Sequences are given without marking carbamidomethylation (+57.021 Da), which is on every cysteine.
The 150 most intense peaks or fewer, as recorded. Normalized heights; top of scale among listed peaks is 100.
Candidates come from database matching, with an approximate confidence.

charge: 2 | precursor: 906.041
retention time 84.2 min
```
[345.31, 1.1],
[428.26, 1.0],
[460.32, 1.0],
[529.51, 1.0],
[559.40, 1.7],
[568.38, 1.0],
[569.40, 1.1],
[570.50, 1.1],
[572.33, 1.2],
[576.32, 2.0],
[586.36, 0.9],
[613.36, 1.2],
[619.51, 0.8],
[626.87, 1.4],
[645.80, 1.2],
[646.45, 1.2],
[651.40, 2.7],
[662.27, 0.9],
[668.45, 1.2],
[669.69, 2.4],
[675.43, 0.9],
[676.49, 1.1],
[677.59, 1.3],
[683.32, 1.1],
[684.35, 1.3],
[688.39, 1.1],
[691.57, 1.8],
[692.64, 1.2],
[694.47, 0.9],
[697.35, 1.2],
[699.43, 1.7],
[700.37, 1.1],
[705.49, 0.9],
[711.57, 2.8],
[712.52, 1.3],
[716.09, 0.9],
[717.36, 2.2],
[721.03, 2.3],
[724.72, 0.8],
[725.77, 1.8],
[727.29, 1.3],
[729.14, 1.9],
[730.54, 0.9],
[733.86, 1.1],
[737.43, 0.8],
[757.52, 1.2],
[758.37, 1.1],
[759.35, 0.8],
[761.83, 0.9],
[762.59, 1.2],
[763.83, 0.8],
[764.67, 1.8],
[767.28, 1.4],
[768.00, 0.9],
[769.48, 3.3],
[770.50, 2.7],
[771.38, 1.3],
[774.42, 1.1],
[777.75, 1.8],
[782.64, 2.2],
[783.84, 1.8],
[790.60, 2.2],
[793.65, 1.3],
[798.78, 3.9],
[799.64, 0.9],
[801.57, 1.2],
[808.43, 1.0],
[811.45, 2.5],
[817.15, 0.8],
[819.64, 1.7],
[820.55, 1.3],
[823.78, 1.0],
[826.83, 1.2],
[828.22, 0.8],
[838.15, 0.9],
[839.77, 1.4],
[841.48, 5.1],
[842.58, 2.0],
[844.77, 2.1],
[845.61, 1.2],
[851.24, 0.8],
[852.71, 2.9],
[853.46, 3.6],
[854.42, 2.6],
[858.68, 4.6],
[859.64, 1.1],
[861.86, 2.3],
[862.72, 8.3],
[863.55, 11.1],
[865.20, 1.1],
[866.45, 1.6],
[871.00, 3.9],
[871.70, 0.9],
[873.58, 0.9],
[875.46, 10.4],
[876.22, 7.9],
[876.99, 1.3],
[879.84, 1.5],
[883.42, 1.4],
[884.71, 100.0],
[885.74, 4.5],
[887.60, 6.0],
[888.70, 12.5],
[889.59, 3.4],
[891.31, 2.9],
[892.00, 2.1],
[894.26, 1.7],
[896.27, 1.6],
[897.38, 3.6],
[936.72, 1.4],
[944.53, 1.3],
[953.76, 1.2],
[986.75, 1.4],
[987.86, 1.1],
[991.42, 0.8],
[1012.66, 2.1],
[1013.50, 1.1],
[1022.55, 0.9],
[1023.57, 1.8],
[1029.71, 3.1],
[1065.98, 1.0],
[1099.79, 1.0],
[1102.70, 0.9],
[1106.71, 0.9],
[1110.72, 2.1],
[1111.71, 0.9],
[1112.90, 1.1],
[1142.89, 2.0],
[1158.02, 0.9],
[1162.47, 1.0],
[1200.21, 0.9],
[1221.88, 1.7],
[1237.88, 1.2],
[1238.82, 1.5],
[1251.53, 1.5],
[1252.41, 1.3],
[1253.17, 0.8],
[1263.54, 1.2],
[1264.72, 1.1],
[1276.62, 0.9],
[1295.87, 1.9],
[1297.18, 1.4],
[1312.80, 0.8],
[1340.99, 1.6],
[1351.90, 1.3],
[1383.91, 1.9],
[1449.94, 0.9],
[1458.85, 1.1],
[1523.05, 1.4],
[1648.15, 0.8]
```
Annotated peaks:
mz,ion
858.68,y8
1029.71,y9
1142.89,y10
782.64,b9
1012.66,y9-NH3
651.40,b8-H2O
897.38,prec-H2O++
859.64,y8 iso1
1013.50,y9-NH3 iso1
Candidate: LTGGVAGLLK[Carbamyl]GNKVDVVK
Assignment confidence: 0.40
Observed mass: 1810.067 Da

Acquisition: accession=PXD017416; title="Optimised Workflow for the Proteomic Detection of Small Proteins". Species: Bacillus subtilis subsp. subtilis str. 168. Experimental condition: strain: 168 trp+; material: cells; extract: Lys-C digest; method: LTQ Orbitrap Elite, CID. Acquired with CID fragmentation. Expect fragment mass errors of up to 0.5 m/z.